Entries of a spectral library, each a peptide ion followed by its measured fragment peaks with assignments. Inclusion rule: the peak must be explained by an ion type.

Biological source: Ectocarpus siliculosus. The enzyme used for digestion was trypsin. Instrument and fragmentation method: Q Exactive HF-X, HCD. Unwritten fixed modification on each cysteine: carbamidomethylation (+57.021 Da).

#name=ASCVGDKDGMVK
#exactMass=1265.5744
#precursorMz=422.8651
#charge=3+
	129.1024; 57 [y1-H2O]
	130.0865; 32 [y1-NH3]
	131.0817; 57 [a2]
	133.0432; 9 [imm(C(cam))]
	147.1129; 100 [y1]
	159.0767; 32 [b2]
	246.1808; 8 [y2]
	301.0939; 5 [b3-H2O]
	425.2092; 10 [y8++]
	434.2449; 7 [y4]
	474.7439; 10 [y9++]
	549.2617; 5 [y5]
	554.7589; 12 [y10++]
	598.2762; 17 [y11++]
	849.4114; 21 [y8]
	948.4827; 7 [y9]
Posterior probability: 99%

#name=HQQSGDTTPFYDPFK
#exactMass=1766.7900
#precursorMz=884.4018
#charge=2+
	129.1023; 13 [y1-H2O]
	130.0864; 8 [y1-NH3]
	136.0757; 12 [imm(Y)]
	147.1128; 21 [y1]
	217.1338; 17 [int(PF-CO)]
	245.1284; 19 [int(PF)]
	248.1136; 10 [b2-H2O]
	249.0977; 31 [b2-NH3]
	257.1243; 6 [int(QQ)]
	266.1246; 68 [b2]
	294.1810; 14 [y2]
	376.1729; 19 [b3-H2O]
	391.2337; 100 [y3]
	394.1838; 10 [b3]
	481.2196; 4 [b4]
	506.2637; 20 [y4]
	523.2183; 25 [int(PFYD)]
	653.2623; 12 [b6]
	669.3242; 9 [y5]
	806.8661; 7 [y14-H2O++]
	807.3672; 9 [y14-NH3++]
	837.3466; 11 [b8-H2O]
	855.3556; 15 [b8]
	875.3989; 8 [precursor-H2O++]
	875.8926; 11 [precursor-NH3++]
	913.4445; 32 [y7]
	1014.4892; 5 [y8]
	1099.4771; 5 [b10]
	1115.5403; 10 [y9]
	1262.5402; 5 [b11]
	1287.5857; 7 [y11]
	1374.6223; 13 [y12]
	1377.5704; 23 [b12]
	1485.6575; 12 [y13-NH3]
	1502.6820; 11 [y13]
Posterior probability: 99%

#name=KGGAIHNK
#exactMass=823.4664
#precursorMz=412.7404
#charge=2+
	84.0817; 100 [imm(K-NH3)]
	86.0973; 1 [imm(L/I)]
	87.0564; 3 [imm(N)]
	101.1081; 7 [a1]
	110.0721; 14 [imm(H)]
	129.1029; 66 [y1-H2O]
	130.0872; 6 [y1-NH3]
	147.1134; 12 [y1]
	169.0980; 6 [b2-NH3]
	186.1241; 3 [b2]
	226.1199; 8 [b3-NH3]
	243.1463; 3 [b3]
	244.1313; 6 [y2-NH3]
	252.1107; 5 [int(HN)]
	261.1568; 22 [y2]
	274.1548; 6 [b6-NH3++]
	282.6675; 8 [b6++]
	297.1577; 4 [b4-NH3]
	314.1828; 2 [b4]
	331.1743; 5 [b7-NH3++]
	339.6900; 7 [b7++]
	340.1824; 6 [y7-NH3++]
	348.6947; 6 [y7++]
	379.2101; 2 [int(GAIH)]
	380.2037; 3 [y3-H2O]
	381.1887; 4 [y3-NH3]
	398.2170; 12 [y3]
	399.2746; 2 [a5]
	403.7372; 6 [precursor-H2O++]
	404.2294; 32 [precursor-NH3++]
	410.2437; 3 [b5-NH3]
	427.2679; 6 [b5]
	436.2329; 10 [int(AIHN)]
	511.3014; 2 [y4]
	536.3334; 4 [a6]
	546.3199; 2 [b6-H2O]
	564.3286; 9 [b6]
	639.3605; 4 [y6]
	661.3506; 1 [b7-NH3]
	678.3683; 3 [b7]
	679.3594; 5 [y7-NH3]
	696.3813; 20 [y7]
Posterior probability: 99%

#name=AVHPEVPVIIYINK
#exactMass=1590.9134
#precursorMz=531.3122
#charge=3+
	110.0717; 13 [imm(H)]
	129.1025; 20 [y1-H2O]
	136.0759; 21 [imm(Y)]
	147.1130; 11 [y1]
	169.1337; 12 [int(VP-CO)]
	197.1280; 8 [int(VP)]
	199.1807; 14 [int(II-CO)]
	227.1021; 8 [int(PE)]
	227.1754; 12 [int(II)]
	243.1465; 7 [y2-H2O]
	244.1300; 9 [y2-NH3]
	249.1600; 19 [int(IY-CO)]
	261.1558; 51 [y2]
	277.1548; 20 [int(IY)]
	290.1610; 5 [b3-H2O]
	308.1715; 36 [b3]
	326.1713; 9 [int(PEV)]
	365.6979; 17 [b7++]
	374.2398; 26 [y3]
	390.2386; 13 [int(IIY)]
	522.2928; 6 [int(PEVPV)]
	534.2668; 21 [b5]
	537.3032; 49 [y4]
	605.3414; 13 [a6]
	633.3352; 100 [b6]
	650.3870; 37 [y5]
	730.3911; 6 [b7]
	763.4758; 25 [y6]
	829.4564; 43 [b8]
	942.5406; 12 [b9]
Posterior probability: 99%

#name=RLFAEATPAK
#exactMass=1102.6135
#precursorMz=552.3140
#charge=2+
	84.0450; 8 [imm(E-H2O)]
	84.0815; 75 [imm(K-NH3)]
	86.0971; 26 [imm(L/I)]
	101.1080; 11 [imm(K)]
	102.0555; 16 [imm(E)]
	120.0811; 18 [imm(F)]
	129.1025; 100 [y1-H2O]
	130.0865; 24 [y1-NH3]
	147.1130; 58 [y1]
	201.1237; 5 [y2-NH3]
	218.1502; 12 [y2]
	315.2028; 50 [y3]
	386.2138; 5 [b7-H2O++]
	617.3414; 9 [b5]
	688.3798; 11 [b6]
	761.4323; 13 [a7]
	771.4094; 15 [b7-H2O]
	789.4255; 39 [b7]
	929.5244; 9 [a9]
	957.5151; 12 [b9]
Posterior probability: 99%